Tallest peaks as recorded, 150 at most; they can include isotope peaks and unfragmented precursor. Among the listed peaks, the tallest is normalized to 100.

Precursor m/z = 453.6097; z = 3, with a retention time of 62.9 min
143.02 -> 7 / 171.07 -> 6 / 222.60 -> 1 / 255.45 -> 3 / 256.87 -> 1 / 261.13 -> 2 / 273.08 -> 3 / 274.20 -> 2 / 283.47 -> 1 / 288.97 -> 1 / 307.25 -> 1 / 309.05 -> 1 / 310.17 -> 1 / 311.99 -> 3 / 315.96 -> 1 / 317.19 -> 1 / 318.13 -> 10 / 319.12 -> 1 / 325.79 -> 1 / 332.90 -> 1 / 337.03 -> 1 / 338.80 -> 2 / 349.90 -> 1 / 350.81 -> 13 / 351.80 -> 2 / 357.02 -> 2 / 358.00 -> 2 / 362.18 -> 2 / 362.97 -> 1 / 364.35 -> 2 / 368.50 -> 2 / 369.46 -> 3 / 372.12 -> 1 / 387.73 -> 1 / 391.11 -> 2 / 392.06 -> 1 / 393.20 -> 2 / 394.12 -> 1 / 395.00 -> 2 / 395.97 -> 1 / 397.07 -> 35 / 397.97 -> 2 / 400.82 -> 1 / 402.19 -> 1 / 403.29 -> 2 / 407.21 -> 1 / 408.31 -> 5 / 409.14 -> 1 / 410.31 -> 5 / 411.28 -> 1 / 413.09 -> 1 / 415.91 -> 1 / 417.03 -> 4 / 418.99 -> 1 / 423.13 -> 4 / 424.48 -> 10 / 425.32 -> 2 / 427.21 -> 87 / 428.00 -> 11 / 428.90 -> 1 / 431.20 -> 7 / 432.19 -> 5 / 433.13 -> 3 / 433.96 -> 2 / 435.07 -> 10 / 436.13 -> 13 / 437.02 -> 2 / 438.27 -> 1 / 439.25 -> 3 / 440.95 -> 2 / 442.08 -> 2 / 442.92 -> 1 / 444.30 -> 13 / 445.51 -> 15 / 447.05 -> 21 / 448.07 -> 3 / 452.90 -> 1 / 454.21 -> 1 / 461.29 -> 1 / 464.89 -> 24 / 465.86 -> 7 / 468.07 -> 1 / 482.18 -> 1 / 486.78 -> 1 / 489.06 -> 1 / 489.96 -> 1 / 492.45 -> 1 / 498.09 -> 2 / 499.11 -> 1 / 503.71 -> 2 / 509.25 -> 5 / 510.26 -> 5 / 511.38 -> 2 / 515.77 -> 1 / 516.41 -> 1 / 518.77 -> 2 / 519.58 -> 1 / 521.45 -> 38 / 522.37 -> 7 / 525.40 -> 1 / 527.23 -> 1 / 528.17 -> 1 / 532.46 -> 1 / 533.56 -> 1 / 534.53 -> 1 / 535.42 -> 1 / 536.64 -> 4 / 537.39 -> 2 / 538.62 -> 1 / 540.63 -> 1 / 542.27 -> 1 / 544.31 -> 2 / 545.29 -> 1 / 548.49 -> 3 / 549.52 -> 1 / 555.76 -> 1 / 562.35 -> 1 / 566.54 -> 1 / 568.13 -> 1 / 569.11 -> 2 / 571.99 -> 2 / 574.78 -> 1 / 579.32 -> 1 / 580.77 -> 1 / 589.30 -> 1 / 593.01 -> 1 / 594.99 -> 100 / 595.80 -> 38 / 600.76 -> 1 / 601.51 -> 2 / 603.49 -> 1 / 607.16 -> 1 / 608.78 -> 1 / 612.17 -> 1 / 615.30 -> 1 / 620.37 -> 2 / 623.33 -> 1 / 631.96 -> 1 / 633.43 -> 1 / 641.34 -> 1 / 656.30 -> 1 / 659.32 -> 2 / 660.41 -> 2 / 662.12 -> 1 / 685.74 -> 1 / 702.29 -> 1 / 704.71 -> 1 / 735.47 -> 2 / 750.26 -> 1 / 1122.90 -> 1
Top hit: GLFIIDAK(+57.02)GVLR [likely]
Neutral mass: 1357.807 Da
Identified fragments: 594.99 (y10²⁺); 427.21 (y4-NH3); 521.45 (y9²⁺); 397.07 (y10³⁺); 464.89 (y8²⁺); 350.81 (y6²⁺); 444.30 (y4); 435.07 (y11³⁺); 318.13 (b3); 143.02 (a2); 431.20 (b4); 171.07 (b2); 408.31 (y7²⁺); 544.31 (b5); 545.29 (b5 13C)

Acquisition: The digestion used trypsin. The spectra were recorded with CID fragmentation. Expect fragment mass errors of up to 0.5 m/z.